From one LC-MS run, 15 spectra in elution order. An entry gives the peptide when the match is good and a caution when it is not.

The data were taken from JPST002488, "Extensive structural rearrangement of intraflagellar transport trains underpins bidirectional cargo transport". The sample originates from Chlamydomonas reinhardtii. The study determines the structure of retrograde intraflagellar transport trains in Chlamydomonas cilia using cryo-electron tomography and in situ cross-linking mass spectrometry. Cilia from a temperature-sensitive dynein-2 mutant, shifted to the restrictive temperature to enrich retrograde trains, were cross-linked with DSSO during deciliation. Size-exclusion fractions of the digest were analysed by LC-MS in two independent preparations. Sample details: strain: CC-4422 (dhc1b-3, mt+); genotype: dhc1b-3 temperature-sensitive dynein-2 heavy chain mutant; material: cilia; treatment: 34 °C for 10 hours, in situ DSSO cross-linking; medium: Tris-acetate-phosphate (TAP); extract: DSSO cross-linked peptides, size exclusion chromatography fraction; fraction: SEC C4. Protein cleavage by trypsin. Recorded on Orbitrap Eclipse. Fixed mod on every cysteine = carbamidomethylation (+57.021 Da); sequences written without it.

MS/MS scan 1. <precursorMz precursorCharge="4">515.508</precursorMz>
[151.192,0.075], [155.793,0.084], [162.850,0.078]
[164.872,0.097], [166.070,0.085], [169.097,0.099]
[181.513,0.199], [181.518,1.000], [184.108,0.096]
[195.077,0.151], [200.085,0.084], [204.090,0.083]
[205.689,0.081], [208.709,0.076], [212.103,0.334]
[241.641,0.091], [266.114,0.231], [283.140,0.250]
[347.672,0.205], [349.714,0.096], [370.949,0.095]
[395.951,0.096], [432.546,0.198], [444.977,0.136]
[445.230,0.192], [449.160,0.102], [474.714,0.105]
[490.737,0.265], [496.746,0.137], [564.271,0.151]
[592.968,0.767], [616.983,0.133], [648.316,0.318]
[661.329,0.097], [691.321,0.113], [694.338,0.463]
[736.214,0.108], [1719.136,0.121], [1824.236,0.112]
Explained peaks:
169.097,internal PA
184.108,a2
195.077,b2-NH3
212.103,b2
266.114,b3-NH3
283.140,b3
347.672,y6++
432.546,y13+++
444.977,y18++++
445.230,y18++++ M+1
490.737,y10++
564.271,y11++
592.968,y18+++
648.316,y13++
694.338,y6
Peptide candidates:
1. NPAPAGKQPAFGASAPHNNGR (90%)
Backbone bonds with an ion: 6 of 20

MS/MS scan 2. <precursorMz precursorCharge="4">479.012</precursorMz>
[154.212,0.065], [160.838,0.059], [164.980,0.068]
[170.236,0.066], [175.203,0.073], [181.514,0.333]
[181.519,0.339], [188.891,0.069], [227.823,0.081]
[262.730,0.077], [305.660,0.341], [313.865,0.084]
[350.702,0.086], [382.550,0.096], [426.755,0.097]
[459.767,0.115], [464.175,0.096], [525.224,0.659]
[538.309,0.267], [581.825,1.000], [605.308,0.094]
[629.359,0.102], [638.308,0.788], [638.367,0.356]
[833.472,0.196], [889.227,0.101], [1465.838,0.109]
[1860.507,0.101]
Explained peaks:
525.224,b6
538.309,y11++
581.825,y12++
629.359,y13-H2O++
638.308,b7
638.367,y13++
833.472,y8
Peptide candidates:
1. MGHAGAIISGGKGTATDKIK (90%)
Backbone bonds with an ion: 5 of 19

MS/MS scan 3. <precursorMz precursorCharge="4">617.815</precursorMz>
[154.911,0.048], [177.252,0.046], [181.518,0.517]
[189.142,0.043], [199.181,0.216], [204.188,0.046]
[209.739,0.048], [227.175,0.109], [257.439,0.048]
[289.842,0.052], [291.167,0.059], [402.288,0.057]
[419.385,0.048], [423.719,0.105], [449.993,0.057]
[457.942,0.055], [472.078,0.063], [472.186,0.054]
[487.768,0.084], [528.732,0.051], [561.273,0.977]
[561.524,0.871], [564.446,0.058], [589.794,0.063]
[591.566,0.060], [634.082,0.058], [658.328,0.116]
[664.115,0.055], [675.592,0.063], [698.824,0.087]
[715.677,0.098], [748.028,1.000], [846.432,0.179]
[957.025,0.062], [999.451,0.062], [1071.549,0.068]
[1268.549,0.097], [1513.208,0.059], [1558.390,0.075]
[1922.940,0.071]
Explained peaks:
199.181,a2
227.175,b2
291.167,y3
423.719,y10++
487.768,y11++
561.273,y25++++
561.524,y25++++ M+1
658.328,y22+++
715.677,y24+++
748.028,y25+++
846.432,y10
1071.549,y12-H2O
Peptide candidates:
1. LLPGDVREEGAGGGADKPSGSGAVSGK (60%)

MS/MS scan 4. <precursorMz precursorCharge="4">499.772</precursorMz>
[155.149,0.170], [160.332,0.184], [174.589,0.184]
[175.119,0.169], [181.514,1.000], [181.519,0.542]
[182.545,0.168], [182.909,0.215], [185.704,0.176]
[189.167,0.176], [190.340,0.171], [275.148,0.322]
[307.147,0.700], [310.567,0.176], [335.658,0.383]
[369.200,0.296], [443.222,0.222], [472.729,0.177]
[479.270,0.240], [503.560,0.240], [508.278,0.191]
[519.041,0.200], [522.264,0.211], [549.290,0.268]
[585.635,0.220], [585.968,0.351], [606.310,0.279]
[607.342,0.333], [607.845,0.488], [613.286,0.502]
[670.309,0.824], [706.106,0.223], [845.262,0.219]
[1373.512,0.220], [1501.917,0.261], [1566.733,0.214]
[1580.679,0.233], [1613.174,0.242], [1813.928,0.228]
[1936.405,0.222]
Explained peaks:
175.119,y1
275.148,y5-CH4SO++
307.147,y5++
335.658,y6++
369.200,y3
443.222,internal KDAQ
549.290,y5-CH4SO
585.635,y16+++
585.968,y16+++ M+1
606.310,y6-CH4SO
607.342,b11++
607.845,b11++ M+1
613.286,y5
670.309,y6
Peptide candidates:
1. IKDAQLKSELSIGPM[Oxidation]GHR (90%)
Backbone bonds with an ion: 6 of 17

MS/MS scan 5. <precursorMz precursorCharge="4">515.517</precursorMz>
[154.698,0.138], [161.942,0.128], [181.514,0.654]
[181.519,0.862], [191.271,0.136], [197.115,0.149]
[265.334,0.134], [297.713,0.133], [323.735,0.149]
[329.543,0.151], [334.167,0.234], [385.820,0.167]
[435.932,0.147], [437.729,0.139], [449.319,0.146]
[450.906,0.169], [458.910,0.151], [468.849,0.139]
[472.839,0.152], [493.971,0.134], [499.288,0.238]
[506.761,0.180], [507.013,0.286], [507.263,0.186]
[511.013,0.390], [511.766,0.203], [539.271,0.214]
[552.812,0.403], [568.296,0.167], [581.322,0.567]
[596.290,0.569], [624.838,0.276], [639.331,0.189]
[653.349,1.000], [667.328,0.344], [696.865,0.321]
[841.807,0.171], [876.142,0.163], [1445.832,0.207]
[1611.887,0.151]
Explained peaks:
334.167,b9++
511.013,precursor-H2O++++
539.271,b7
552.812,y11++
568.296,a8
581.322,y12++
596.290,b8
624.838,y13++
639.331,a9
653.349,y14++
667.328,b9
696.865,y15++
Peptide candidates:
1. RPGGGGGGASGSGGGALDRFVAAK (90%)
Backbone bonds with an ion: 7 of 23

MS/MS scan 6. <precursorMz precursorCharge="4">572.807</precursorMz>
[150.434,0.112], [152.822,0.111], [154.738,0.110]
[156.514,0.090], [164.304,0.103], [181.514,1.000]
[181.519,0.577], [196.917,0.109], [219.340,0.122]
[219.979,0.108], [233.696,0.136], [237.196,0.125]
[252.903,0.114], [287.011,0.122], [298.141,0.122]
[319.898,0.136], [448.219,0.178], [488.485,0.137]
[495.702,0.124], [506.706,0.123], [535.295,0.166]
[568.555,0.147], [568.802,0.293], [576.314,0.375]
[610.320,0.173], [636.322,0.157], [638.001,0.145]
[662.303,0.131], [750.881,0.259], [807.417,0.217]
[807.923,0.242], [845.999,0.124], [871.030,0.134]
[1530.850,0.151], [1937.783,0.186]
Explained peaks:
448.219,internal NGYL
535.295,b10++
568.555,precursor-NH3++++
568.802,precursor-NH3++++ M+1
576.314,b5
610.320,y11++
636.322,y6
750.881,y14++
807.417,y15++
807.923,y15++ M+1
Peptide candidates:
1. KNGYLVISGHPCKVVDVSTSK (90%)
Backbone bonds with an ion: 5 of 20

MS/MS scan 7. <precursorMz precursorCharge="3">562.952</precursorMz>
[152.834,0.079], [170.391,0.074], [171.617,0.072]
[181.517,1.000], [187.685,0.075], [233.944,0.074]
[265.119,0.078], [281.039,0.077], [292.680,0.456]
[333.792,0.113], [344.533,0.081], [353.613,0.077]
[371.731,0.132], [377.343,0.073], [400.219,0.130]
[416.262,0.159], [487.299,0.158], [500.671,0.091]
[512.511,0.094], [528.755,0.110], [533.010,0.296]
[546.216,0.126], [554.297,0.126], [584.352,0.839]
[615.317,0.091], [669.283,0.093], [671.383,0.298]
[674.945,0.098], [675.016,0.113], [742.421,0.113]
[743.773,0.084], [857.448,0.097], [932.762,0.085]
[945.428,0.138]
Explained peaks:
292.680,y6++
400.219,b5
416.262,y4
487.299,y5
584.352,y6
671.383,y7
742.421,y8
857.448,y9
945.428,b12
Peptide candidates:
1. ISAGAAGSASGDASPAAGLR (90%)
Backbone bonds with an ion: 7 of 19

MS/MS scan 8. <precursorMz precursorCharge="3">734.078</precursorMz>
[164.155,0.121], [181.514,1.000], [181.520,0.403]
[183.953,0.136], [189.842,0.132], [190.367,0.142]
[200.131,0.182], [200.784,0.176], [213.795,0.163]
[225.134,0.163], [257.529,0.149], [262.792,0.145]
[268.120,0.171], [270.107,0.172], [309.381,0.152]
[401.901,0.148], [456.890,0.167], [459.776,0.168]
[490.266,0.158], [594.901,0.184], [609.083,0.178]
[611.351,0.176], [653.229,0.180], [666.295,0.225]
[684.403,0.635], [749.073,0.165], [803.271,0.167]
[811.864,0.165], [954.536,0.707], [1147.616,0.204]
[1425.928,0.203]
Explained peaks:
490.266,b10++
611.351,y13++
684.403,y6
954.536,y10
1147.616,b12
Peptide candidates:
1. IQSARPAPASPAVGGGVPALVER (60%)

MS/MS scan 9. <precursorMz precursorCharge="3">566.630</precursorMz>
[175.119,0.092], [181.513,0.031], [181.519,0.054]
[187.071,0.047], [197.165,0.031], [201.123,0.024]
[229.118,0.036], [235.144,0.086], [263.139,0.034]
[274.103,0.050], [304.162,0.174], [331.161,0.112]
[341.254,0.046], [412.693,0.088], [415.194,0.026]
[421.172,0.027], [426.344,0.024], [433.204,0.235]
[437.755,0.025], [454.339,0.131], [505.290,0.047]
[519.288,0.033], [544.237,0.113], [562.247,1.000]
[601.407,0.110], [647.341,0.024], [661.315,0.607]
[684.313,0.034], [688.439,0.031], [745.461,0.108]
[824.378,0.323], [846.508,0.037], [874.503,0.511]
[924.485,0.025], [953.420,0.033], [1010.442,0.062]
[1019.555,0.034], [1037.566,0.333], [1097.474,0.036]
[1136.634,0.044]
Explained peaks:
175.119,y1
187.071,internal GE
201.123,internal VE-CO
229.118,internal VE
235.144,internal YV-CO
263.139,internal YV
274.103,internal SGE
304.162,y2
331.161,y5++
341.254,b3
412.693,y6++
415.194,y3-H2O
421.172,internal FSGE
426.344,a4
433.204,y3
437.755,b8++
454.339,b4
519.288,b9++
544.237,y4-H2O
562.247,y4
601.407,b5
661.315,y5
688.439,b6
745.461,b7
824.378,y6
846.508,a8
874.503,b8
953.420,y7
1010.442,y8
1019.555,b9-H2O
1037.566,b9
1097.474,y9
1136.634,b10
Peptide candidates:
1. KVLLFSGEYVEEER (99%)
Backbone bonds with an ion: 11 of 13

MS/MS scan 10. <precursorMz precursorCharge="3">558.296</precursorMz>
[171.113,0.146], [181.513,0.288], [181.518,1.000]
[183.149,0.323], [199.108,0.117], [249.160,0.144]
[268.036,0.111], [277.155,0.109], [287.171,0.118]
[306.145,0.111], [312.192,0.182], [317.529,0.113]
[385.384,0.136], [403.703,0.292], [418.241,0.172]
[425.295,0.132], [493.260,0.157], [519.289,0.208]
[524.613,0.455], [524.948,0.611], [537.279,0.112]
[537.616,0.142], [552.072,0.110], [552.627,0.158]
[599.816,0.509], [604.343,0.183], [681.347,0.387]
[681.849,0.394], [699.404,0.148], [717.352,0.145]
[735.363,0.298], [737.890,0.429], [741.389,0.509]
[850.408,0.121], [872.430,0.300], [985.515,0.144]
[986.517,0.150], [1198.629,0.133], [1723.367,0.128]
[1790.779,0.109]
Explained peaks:
171.113,a2
199.108,b2
306.145,internal YAA
312.192,b3
493.260,y9++
524.613,y15+++
524.948,y15+++ M+1
599.816,y12++
681.347,y13++
681.849,y13++ M+1
737.890,y14++
741.389,y7
872.430,y8
985.515,y9
986.517,y9 M+1
1198.629,y12
Peptide candidates:
1. TPLYAAALMGHDSVVK (90%)
Backbone bonds with an ion: 7 of 15

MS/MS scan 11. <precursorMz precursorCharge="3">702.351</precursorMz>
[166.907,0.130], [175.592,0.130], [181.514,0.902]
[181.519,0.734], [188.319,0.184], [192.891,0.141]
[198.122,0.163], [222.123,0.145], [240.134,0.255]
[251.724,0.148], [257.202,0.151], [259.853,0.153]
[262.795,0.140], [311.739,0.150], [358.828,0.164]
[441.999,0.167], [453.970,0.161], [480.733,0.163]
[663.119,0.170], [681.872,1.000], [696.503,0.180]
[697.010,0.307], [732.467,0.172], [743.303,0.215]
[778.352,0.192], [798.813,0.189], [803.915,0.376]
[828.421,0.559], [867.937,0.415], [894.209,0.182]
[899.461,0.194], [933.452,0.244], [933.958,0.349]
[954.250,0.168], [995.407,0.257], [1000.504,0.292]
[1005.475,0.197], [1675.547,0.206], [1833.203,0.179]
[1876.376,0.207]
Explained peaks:
222.123,b2-H2O
240.134,b2
681.872,y11++
743.303,b6
867.937,y14++
933.452,y15++
933.958,y15++ M+1
Peptide candidates:
1. [Gln->pyro-Glu]-QKMEQDFRIDTLQDNLK (60%)

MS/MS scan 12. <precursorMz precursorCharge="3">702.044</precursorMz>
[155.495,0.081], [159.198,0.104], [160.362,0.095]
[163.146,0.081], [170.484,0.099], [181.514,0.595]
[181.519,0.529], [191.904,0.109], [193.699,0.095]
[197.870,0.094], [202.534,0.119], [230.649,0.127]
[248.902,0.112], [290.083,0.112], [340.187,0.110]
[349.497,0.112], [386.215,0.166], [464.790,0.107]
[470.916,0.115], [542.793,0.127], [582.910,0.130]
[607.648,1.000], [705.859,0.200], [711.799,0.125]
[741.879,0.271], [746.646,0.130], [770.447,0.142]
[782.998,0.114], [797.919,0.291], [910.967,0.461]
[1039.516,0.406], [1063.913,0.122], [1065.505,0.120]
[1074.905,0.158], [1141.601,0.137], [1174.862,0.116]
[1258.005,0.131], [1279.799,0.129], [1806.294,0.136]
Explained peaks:
340.187,internal IPE
386.215,y4
607.648,y17+++
705.859,y13++
797.919,y15++
910.967,y17++
1039.516,y10
Peptide candidates:
1. LGIPELAGKWPQEEVAPGGR (90%)
Backbone bonds with an ion: 5 of 19

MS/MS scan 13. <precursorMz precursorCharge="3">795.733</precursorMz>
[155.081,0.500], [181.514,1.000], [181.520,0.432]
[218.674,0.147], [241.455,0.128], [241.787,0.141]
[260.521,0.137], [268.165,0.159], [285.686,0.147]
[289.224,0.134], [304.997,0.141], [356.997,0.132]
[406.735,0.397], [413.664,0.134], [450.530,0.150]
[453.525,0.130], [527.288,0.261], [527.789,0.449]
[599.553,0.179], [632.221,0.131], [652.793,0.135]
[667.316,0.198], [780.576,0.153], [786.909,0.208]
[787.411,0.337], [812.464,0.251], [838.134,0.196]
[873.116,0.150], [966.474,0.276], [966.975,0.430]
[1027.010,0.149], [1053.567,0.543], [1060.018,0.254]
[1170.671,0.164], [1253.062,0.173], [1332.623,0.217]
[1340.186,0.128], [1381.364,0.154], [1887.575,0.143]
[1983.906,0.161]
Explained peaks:
155.081,b2
268.165,b3
406.735,y8++
527.288,y11++
786.909,y16++
787.411,y16++ M+1
812.464,y8
966.474,y19++
966.975,y19++ M+1
1053.567,y11
1332.623,b12
Peptide candidates:
1. GPLWTEEPHDGLPGSPGAALLDR (90%)
Backbone bonds with an ion: 6 of 22

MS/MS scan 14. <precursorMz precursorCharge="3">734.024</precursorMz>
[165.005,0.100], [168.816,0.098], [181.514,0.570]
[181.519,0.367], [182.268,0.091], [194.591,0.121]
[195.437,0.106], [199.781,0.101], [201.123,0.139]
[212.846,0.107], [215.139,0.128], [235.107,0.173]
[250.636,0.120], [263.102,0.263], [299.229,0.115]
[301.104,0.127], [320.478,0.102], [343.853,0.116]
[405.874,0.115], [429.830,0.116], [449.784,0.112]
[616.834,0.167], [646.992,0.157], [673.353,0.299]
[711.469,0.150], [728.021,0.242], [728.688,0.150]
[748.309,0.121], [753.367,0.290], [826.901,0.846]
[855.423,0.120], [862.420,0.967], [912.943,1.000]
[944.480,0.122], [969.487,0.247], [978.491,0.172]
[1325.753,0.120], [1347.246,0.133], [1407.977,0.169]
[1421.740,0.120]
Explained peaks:
215.139,internal LT
235.107,a2
263.102,b2
673.353,y12++
728.021,precursor-H2O+++
753.367,y13++
826.901,y14++
862.420,y15++
912.943,y16++
969.487,y17++
Peptide candidates:
1. FDLTAFCNAAALRPDYAQR (90%)
Backbone bonds with an ion: 6 of 18

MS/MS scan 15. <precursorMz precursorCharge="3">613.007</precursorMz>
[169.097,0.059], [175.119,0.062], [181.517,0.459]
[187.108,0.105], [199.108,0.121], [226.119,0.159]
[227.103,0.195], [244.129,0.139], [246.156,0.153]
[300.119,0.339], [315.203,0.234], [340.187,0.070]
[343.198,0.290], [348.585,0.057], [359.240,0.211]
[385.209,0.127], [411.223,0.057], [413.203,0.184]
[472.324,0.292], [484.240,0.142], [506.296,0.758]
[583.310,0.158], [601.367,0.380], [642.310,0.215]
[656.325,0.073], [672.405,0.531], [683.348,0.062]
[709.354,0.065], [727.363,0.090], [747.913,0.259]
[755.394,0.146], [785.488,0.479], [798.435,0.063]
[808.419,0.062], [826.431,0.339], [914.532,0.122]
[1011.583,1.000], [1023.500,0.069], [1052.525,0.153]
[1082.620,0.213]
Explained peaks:
169.097,b2-H2O
175.119,y1
187.108,b2
199.108,internal PE-CO
226.119,b3-H2O
227.103,internal PE
244.129,b3
246.156,y2
300.119,internal PSD
315.203,a4
340.187,internal PEL
343.198,b4
359.240,y3
411.223,internal IAPE
413.203,internal PSDI
472.324,y4
484.240,internal PSDIA
506.296,y9++
601.367,y5
642.310,b7
672.405,y6
747.913,y14++
755.394,b8
785.488,y7
798.435,a9
808.419,b9-H2O
826.431,b9
914.532,y8
1011.583,y9
1052.525,b11
1082.620,y10
Peptide candidates:
1. VSGVPSDIAPELAELIAR (99%)
Backbone bonds with an ion: 14 of 17